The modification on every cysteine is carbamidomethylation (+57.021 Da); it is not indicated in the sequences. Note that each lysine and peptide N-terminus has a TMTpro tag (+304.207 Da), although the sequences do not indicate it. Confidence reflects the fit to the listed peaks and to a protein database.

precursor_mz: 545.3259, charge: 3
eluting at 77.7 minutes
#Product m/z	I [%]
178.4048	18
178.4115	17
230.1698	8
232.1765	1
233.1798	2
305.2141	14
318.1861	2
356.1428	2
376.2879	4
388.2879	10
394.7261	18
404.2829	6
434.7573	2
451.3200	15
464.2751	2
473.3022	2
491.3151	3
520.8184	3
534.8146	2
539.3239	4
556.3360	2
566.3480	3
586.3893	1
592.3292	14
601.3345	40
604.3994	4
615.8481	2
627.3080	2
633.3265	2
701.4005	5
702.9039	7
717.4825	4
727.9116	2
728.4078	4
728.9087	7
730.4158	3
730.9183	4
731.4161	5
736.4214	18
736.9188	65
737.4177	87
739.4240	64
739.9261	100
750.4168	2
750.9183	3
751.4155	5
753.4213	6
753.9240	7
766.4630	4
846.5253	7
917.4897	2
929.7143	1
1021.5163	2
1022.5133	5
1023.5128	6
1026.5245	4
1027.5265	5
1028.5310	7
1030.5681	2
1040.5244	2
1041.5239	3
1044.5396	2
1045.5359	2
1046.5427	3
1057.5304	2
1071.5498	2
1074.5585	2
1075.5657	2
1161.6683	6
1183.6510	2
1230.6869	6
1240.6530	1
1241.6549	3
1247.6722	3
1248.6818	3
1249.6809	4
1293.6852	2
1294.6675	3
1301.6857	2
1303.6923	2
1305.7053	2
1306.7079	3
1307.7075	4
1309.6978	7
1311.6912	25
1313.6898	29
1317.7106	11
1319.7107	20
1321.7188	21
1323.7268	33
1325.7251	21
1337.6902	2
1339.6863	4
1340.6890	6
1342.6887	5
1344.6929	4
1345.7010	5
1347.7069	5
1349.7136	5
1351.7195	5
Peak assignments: no ion series assigned
First choice: no peptide assigned
Observed mass: 1632.956 Da

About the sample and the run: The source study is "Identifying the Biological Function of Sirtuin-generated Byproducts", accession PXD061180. Sample from Homo sapiens. Digestion: trypsin. Instrument: Orbitrap Fusion Lumos, HCD.